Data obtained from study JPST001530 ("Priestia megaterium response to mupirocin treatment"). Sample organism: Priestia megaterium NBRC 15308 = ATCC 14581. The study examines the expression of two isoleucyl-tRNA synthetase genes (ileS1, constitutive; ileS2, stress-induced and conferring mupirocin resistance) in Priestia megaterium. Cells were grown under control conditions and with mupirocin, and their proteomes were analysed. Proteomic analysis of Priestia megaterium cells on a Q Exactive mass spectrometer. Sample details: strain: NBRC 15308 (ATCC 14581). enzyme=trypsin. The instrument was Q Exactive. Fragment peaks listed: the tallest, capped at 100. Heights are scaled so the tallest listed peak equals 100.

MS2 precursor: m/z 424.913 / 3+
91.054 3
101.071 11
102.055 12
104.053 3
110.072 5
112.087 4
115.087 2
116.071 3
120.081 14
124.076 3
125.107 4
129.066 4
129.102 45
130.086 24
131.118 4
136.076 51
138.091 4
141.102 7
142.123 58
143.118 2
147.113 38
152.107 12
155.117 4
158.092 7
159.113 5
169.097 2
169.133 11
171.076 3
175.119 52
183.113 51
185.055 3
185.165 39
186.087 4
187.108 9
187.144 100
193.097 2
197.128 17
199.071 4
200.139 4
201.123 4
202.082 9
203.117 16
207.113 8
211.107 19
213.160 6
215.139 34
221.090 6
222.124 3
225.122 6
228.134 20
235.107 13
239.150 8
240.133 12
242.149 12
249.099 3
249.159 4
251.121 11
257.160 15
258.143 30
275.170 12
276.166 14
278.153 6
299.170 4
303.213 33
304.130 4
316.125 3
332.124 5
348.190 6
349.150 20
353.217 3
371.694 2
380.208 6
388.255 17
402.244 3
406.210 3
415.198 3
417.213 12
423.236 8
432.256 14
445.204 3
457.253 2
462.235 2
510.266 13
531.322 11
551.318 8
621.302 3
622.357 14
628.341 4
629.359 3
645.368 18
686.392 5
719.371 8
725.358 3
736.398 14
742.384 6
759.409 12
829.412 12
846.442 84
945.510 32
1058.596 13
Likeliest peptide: ITIVSNNVEKR (99%)
Molecular formula: C54H97N17O18 | Monoisotopic mass: 1271.7197 Da | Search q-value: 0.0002 | From protein: HAD hydrolase, IA, variant 1 family protein (BG04_1578, A0A0B6AGR5) | Residues: 64-74 | Residues the ladder does not order: I1-T2
Ions assigned: 175.119: y1 +R, 303.213: y2 +K, 432.256: y3 +E, 531.322: y4 +V, 645.368: y5 +N, 759.409: y6 +N, 380.208: y6^2, 846.442: y7 +S, 945.510: y8 +V, 1058.596: y9 +I, 215.139: b2 +IT, 158.092: y1-NH3, 257.160: y4-H2O^2, 628.341: y5-NH3, 742.384: y6-NH3, 371.694: y6-NH3^2, 829.412: y7-NH3, 197.128: b2-H2O, 187.144: a2, 316.125: SNN internal, 102.055: immonium E, 112.087: immonium R-NH3